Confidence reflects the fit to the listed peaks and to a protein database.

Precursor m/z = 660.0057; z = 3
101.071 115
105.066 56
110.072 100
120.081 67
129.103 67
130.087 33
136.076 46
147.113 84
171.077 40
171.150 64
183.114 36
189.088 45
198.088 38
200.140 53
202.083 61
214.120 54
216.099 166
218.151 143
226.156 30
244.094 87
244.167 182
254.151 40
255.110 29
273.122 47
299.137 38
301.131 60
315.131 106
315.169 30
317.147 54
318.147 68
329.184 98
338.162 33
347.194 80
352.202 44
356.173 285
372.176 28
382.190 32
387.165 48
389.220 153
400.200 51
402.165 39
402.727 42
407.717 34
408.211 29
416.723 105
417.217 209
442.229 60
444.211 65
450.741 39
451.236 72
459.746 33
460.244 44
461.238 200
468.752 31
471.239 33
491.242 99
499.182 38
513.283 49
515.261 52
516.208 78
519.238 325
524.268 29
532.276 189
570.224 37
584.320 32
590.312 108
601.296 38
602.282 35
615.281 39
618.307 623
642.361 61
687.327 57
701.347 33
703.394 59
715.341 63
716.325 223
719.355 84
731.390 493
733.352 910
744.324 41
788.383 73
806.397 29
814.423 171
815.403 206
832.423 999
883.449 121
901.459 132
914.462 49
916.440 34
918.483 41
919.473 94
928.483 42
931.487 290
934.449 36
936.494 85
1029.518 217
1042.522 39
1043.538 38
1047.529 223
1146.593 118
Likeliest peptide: FAHYVITSQVVNSANEAK (99%)
Modifications: none | Molecular formula: C88H136N24O28 | Precursor mass error: -0.2 ppm | Intensity explained: 69% | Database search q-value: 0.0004 | Source protein: Inter-alpha-trypsin inhibitor heavy chain H1 (ITIH1, A0A6J2CEM9) | Location: 65-82 | Measured neutral mass: 1976.995 Da
Assignments:
m/z 101.071: immonium Q
m/z 110.072: immonium H
m/z 120.081: immonium F
m/z 129.103: y1-H2O
m/z 130.087: y1-NH3
m/z 136.076: immonium Y
m/z 147.113: y1
m/z 171.077: int. TS-H2O
m/z 189.088: int. TS
m/z 198.088: int. SQ-H2O
m/z 200.140: y2-H2O
m/z 202.083: int. NS
m/z 214.120: int. VN
m/z 216.099: int. SQ
m/z 218.151: y2
m/z 244.094: int. NE
m/z 255.110: int. NSA-H2O
m/z 273.122: int. NSA
m/z 299.137: int. TSQ-H2O
m/z 301.131: int. HY
m/z 315.131: int. ANE
m/z 315.169: int. SQV
m/z 317.147: int. TSQ
m/z 329.184: y3-H2O
m/z 338.162: b3-H2O
m/z 347.194: y3
m/z 356.173: b3
m/z 387.165: int. NSAN
m/z 400.200: int. HYV
m/z 402.165: int. SANE
m/z 407.717: b7-H2O++
m/z 416.723: b7++
m/z 444.211: y4-NH3
m/z 451.236: b8-H2O++
m/z 460.244: b8++
m/z 461.238: y4
m/z 471.239: int. AHYV
m/z 491.242: a4
m/z 513.283: int. HYVI
m/z 515.261: b9-H2O++
m/z 519.238: b4
m/z 524.268: b9++
m/z 532.276: y5
m/z 590.312: a5
m/z 601.296: y6-H2O
m/z 602.282: y6-NH3
m/z 618.307: b5
m/z 703.394: a6
m/z 715.341: y7-H2O
m/z 716.325: y7-NH3
m/z 731.390: b6
m/z 733.352: y7
m/z 814.423: b7-H2O
m/z 901.459: b8-H2O
m/z 914.462: y9-NH3
m/z 919.473: b8
m/z 931.487: y9
m/z 1029.518: b9-H2O
m/z 1042.522: y10-NH3
m/z 1047.529: b9
m/z 1146.593: b10

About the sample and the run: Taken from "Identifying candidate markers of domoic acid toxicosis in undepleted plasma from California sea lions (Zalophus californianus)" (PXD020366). Organism of origin: Zalophus californianus. Re-analysis of undepleted plasma from California sea lions with or without chronic domoic acid toxicosis, to find candidate protein markers of the disease. 31 plasma samples (14 with toxicosis, 17 without) were analysed in randomized order by label-free shotgun proteomics, with a pooled sample as technical replicate. Sample details: material: plasma, undepleted. The proteins underwent trypsin digestion. The experiment used Orbitrap Fusion Lumos as its mass spectrometer.